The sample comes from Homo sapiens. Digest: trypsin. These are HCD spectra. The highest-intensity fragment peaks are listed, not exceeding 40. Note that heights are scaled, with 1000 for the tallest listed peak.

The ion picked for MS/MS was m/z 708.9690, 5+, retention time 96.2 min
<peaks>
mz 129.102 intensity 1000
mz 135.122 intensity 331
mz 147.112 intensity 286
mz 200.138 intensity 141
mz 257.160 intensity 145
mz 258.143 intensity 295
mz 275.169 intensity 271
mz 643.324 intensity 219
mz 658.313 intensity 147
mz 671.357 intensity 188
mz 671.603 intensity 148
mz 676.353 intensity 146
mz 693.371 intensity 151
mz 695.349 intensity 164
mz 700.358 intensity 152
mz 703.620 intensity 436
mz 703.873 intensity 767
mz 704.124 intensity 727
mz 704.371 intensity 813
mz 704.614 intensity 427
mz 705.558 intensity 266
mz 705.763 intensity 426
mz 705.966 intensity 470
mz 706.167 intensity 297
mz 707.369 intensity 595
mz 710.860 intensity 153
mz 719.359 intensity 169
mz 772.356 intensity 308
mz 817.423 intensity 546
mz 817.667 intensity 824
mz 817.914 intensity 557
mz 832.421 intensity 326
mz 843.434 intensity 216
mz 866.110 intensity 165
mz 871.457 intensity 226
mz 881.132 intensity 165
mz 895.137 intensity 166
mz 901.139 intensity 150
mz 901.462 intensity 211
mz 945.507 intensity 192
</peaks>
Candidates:
- RAQSEAEKLAKERQEAEEAKEALLQASRDQK, 90%
Elemental formula: C146H250N48O54
Calculated mass: 3539.8292 Da
Error: -5.8 ppm
Explained intensity: 46%
Backbone bonds with an ion: 11 of 30
Protein's organism: Homo sapiens
Observed mass: 3539.809 Da
Order taken from the database: R1-A6, A10-E12, R13-E18, A19-L23, A26-D29
Peak labels: 147.112: y1 +K, 275.169: y2 +Q, 704.371: y6, 832.421: y7 +Q, 945.507: y8 +L, 843.434: y22 3+, 881.132: y23 3+ +L, 643.324: b6, 772.356: b7 +E, 671.357: b12 2+, 695.349: b18 3+, 866.110: b23 3+, 129.102: y1-H2O, 257.160: y2-H2O, 258.143: y2-NH3, 705.558: precursor-NH3 5+, 705.763: precursor-NH3 5+ 13C, 705.966: precursor-NH3 5+ 13C2, 706.167: precursor-NH3 5+ 13C3